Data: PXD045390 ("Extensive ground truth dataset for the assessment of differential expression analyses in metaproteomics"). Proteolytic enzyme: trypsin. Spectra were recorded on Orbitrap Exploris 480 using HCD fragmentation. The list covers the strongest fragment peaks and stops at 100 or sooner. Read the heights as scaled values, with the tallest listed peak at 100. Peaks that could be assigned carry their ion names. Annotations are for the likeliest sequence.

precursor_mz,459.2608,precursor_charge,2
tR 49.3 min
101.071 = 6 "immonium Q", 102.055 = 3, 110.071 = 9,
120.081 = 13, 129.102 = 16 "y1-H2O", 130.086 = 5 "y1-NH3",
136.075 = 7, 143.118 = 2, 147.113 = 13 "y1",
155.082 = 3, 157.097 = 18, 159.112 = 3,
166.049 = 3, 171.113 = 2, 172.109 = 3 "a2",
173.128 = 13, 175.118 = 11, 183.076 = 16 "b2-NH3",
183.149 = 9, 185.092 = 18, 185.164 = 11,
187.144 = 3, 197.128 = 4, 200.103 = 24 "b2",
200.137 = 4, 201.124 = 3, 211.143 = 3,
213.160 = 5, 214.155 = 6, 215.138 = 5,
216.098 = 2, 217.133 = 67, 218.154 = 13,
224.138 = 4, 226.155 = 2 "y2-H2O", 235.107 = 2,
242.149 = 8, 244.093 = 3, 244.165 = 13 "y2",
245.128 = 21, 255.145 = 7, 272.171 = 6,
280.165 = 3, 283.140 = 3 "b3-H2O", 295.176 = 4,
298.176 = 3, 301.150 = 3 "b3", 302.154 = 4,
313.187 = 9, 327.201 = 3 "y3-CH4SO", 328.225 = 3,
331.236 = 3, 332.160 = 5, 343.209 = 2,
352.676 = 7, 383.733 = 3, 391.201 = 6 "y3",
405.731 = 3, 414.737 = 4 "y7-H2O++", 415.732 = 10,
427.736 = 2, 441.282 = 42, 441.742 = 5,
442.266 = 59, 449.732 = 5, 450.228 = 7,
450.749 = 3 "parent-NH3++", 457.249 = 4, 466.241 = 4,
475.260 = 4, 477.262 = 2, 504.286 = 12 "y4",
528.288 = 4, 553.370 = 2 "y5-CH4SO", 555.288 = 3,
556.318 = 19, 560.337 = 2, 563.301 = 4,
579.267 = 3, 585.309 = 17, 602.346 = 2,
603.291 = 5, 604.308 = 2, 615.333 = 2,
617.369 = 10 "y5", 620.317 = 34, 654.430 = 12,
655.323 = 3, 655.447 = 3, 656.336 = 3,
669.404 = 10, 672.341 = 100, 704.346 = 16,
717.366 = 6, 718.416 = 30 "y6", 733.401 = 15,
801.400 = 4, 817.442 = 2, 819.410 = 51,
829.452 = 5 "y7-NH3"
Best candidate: AQTLLM(ox)PK
Estimated probability: 99%
Other candidates: nothing close
Mods: oxidation on M6
Mass error: +2.0 ppm
Share of listed intensity explained: 18%
Backbone bonds with an ion: 6 of 7
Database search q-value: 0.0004
Measured neutral mass: 916.507 Da
Order taken from the database: A1-Q2